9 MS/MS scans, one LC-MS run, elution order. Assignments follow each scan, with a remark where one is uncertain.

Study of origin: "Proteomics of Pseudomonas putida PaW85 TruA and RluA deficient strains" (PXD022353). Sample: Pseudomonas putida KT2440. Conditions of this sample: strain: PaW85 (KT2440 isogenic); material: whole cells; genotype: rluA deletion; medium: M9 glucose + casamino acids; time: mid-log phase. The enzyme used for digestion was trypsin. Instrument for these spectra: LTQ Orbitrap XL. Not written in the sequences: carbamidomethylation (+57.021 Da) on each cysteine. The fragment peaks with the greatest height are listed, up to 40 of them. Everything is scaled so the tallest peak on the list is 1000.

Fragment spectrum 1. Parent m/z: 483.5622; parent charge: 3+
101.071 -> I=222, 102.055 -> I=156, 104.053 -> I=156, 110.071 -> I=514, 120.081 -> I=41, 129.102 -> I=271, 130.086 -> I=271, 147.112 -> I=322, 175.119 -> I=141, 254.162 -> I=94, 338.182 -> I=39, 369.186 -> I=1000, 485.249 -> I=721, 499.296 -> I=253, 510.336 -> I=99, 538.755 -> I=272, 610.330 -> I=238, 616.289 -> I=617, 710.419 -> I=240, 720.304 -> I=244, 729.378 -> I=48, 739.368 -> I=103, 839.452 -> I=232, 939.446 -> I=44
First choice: NQHPDQLMFYR (near certain, 99%)
Molecular formula: C64H93N19O18S
Peak identities:
| m/z | ion |
|---|---|
| 101.071 | Imm-Q |
| 104.053 | Imm-M |
| 110.071 | Imm-H |
| 120.081 | Imm-F |
| 175.119 | y1 |
| 338.182 | y2 |
| 485.249 | y3 |
| 616.289 | y4 |
| 720.304 | b6 |
| 729.378 | y5 |
Likely also present: RPDIQEAEHLLK (3+), giving y1 147.112, b2 254.162, b3 369.186, y4 510.336, b5 610.330, y6 710.419, b6 739.368, b8 939.446

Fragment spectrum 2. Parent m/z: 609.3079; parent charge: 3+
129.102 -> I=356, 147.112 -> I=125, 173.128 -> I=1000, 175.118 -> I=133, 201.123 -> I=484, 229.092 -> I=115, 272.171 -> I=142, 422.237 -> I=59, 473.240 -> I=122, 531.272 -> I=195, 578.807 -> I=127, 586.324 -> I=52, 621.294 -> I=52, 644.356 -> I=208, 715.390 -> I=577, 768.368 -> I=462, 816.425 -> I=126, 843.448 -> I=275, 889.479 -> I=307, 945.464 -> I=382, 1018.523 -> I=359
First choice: SRTQLTEEIFDCAKK (near certain, 99%)
Molecular formula: C77H128N22O27S
Peak identities:
| m/z | ion |
|---|---|
| 129.102 | y1-H2O |
| 147.112 | y1 |
| 473.240 | b4 |
| 586.324 | b5 |
| 621.294 | y5 |
| 768.368 | y6 |
| 816.425 | b7 |
| 945.464 | b8 |
Likely also present: GGNFQAICVPR (2+), giving y1 175.118, b3 229.092, y2 272.171, y5 644.356, y6 715.390, y7 843.448

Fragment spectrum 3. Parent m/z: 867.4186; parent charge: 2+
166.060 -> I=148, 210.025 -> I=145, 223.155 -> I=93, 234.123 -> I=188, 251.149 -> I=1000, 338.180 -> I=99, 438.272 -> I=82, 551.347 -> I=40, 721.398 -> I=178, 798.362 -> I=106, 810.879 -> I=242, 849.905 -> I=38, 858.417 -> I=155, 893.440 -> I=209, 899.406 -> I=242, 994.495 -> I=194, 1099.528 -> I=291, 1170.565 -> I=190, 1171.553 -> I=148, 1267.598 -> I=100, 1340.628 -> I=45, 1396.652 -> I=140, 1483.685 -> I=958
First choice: LHSECLTGDALFSQR (near certain, 99%)
Molecular formula: C73H116N22O25S
Peak identities:
| m/z | ion |
|---|---|
| 223.155 | a2 |
| 251.149 | b2 |
| 338.180 | b3 |
| 721.398 | y6 |
| 810.879 | y14++ |
| 858.417 | precursor-H2O++ |
| 893.440 | y8 |
| 994.495 | y9 |
| 1267.598 | y11 |
| 1396.652 | y12 |
| 1483.685 | y13 |

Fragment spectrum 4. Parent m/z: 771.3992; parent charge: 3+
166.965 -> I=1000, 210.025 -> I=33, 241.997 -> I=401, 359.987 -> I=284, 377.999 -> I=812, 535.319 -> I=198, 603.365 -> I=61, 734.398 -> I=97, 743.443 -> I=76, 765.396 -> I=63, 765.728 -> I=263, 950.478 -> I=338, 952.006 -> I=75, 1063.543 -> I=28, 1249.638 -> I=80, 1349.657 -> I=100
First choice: RVLYAMSELGNDWNKPYKK (very likely, 85%) or other (long shot, 15%)
Molecular formula: C105H162N28O29S
Peak identities:
| m/z | ion |
|---|---|
| 535.319 | y4 |
| 603.365 | b5 |
| 734.398 | b6 |
| 765.396 | precursor-H2O+++ |
| 765.728 | precursor-NH3+++ |
| 950.478 | b8 |
| 1063.543 | b9 |
| 1249.638 | y10 |
| 1349.657 | b12 |

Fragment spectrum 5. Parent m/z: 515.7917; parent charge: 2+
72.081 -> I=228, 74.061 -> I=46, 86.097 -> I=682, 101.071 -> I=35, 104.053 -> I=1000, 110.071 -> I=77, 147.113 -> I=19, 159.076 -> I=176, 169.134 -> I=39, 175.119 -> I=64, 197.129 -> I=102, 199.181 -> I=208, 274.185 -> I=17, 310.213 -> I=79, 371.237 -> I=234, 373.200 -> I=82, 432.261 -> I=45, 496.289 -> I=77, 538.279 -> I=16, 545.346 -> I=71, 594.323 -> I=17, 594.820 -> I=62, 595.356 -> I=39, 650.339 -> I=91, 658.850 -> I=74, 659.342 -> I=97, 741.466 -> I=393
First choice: TGMPVLWVK (near certain, 99%)
Molecular formula: C49H79N11O11S
Peak identities:
| m/z | ion |
|---|---|
| 72.081 | Imm-V |
| 74.061 | a1 |
| 86.097 | Imm-L/I |
| 104.053 | Imm-M |
| 147.113 | y1 |
| 159.076 | b2 |
| 169.134 | PV-CO internal |
| 197.129 | PV internal |
| 310.213 | PVL internal |
| 371.237 | y6++ |
| 432.261 | y3 |
| 496.289 | PVLW internal |
| 545.346 | y4 |
| 595.356 | PVLWV internal |
| 741.466 | y6 |

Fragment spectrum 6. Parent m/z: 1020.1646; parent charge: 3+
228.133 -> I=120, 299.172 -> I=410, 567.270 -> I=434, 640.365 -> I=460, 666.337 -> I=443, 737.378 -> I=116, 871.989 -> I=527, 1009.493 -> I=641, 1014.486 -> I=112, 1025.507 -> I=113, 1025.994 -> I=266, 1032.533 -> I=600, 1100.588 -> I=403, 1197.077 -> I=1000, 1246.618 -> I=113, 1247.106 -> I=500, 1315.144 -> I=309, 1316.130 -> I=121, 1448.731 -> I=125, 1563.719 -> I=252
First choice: NIAMHVAASNPEFLDSSEISAEAIEREK (very likely, 90%)
Molecular formula: C130H208N36O47S
Peak identities:
| m/z | ion |
|---|---|
| 228.133 | b2 |
| 299.172 | b3 |
| 567.270 | b5 |
| 666.337 | b6 |
| 737.378 | b7 |
| 1009.493 | b10 |
| 1014.486 | precursor-NH3+++ |
| 1025.507 | y18++ |
| 1032.533 | y9 |
| 1197.077 | y22++ |
| 1246.618 | y23++ |
| 1315.144 | y24++ |
| 1448.731 | y13 |
| 1563.719 | y14 |

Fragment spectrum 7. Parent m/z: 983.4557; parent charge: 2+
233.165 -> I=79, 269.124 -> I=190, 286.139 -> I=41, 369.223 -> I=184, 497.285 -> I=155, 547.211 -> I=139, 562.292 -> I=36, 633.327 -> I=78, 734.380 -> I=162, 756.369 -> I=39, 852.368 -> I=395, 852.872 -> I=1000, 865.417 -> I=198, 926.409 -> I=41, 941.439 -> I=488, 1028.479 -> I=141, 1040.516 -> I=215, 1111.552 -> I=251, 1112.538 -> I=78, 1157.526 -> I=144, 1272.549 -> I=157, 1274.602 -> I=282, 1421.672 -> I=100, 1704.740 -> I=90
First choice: DLGMGAFYAVGQGSDQPPR (near certain, 99%)
Molecular formula: C85H128N24O28S
Peak identities:
| m/z | ion |
|---|---|
| 286.139 | b3 |
| 369.223 | y3 |
| 497.285 | y4 |
| 756.369 | y7 |
| 926.409 | b9 |
| 941.439 | y9 |
| 1040.516 | y10 |
| 1111.552 | y11 |
| 1274.602 | y12 |
| 1421.672 | y13 |

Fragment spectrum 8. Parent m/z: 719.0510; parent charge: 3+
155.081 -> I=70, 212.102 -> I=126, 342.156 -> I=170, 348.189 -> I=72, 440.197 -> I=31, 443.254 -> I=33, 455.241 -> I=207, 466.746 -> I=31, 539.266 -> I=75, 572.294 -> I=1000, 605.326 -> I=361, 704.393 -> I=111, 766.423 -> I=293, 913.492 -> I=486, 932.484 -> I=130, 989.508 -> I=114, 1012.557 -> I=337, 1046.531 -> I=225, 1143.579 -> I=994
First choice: FGHLPTIFVPGGPMVSGISNK (toss-up, 50%) or FGHLPTLFVPGGPMVSGISNK (toss-up, 50%)
Mass alone cannot separate the I and L versions.
Peak identities for the leading candidate:
| m/z | ion |
|---|---|
| 155.081 | PG internal |
| 212.102 | PGG internal |
| 342.156 | b3 |
| 348.189 | y3 |
| 440.197 | PGGPM internal |
| 455.241 | b4 |
| 466.746 | y9++ |
| 539.266 | PGGPMV internal |
| 572.294 | y12++ |
| 605.326 | y6 |
| 704.393 | y7 |
| 766.423 | b7 |
| 913.492 | b8 |
| 932.484 | y9 |
| 989.508 | y10 |
| 1012.557 | b9 |
| 1046.531 | y11 |
| 1143.579 | y12 |

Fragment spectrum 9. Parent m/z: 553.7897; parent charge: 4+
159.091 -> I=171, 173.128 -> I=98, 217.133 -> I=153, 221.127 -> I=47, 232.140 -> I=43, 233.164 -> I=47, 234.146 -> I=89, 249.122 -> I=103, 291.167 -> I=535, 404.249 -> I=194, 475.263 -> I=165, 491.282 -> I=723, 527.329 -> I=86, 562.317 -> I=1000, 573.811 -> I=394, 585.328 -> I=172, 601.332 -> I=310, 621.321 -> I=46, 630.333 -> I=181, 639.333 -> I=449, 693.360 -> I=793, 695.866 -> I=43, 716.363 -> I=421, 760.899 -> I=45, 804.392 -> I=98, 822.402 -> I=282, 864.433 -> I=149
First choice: RLEKITFEEMLEMASLGSK (near certain, 99%)
Molecular formula: C96H162N24O31S2
Peak identities:
| m/z | ion |
|---|---|
| 221.127 | TF-CO internal |
| 234.146 | y2 |
| 249.122 | TF internal |
| 291.167 | y3 |
| 404.249 | y4 |
| 491.282 | y5 |
| 527.329 | b4 |
| 562.317 | y6 |
| 573.811 | b9++ |
| 630.333 | b10-H2O++ |
| 639.333 | b10++ |
| 693.360 | y7 |
| 695.866 | b11++ |
| 804.392 | y8-H2O |
| 822.402 | y8 |